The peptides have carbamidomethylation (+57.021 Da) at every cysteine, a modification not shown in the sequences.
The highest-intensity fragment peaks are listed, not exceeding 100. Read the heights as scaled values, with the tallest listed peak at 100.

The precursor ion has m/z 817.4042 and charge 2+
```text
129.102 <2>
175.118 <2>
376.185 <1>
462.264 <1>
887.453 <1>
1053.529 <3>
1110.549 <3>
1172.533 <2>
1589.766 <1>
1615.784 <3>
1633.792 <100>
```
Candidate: RLDLCQQEIESSR [low]
Annotated peaks: 175.12 [y1] | 1633.79 [prec]

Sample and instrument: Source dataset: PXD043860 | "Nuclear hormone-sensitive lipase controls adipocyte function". This sample is of Homo sapiens origin. The protein sample was treated with trypsin for digestion. Analysis was carried out on Q Exactive. Processing: isotope clusters collapsed and converted to charge 1; other peaks left as measured.